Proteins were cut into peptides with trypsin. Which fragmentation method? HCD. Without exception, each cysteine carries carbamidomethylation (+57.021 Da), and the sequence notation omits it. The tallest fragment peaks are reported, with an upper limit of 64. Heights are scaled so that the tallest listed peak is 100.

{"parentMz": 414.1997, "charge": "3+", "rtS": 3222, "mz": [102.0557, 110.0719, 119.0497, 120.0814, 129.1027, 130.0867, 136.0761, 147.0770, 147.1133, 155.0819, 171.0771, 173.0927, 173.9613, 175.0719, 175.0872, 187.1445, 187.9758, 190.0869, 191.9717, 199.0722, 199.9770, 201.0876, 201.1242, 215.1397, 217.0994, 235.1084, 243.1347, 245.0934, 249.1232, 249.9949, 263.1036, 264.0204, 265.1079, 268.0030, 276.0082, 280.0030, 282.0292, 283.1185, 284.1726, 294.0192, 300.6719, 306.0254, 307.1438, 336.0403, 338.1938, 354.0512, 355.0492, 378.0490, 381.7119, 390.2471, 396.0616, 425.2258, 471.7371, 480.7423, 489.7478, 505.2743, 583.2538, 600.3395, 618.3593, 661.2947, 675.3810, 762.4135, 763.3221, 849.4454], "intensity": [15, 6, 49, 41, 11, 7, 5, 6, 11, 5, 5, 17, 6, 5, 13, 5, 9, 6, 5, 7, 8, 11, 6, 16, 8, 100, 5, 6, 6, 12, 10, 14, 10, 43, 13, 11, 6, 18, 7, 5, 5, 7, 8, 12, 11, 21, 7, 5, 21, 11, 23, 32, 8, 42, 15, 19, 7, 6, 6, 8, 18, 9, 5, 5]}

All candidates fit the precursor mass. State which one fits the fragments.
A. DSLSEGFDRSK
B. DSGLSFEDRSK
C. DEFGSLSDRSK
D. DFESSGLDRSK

Choose D, DFESSGLDRSK.

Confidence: 99%
Ions assigned: 102.0557 [immonium E], 120.0814 [immonium F], 129.1027 [y1-H2O], 130.0867 [y1-NH3], 147.0770 [int. SS-CO], 147.1133 [y1], 175.0719 [int. SS], 235.1084 [a2], 245.0934 [b2-H2O], 263.1036 [b2], 338.1938 [y6++], 381.7119 [y7++], 390.2471 [y3], 425.2258 [y8++], 480.7423 [y9-H2O++], 489.7478 [y9++], 505.2743 [y4], 618.3593 [y5], 675.3810 [y6], 762.4135 [y7], 849.4454 [y8]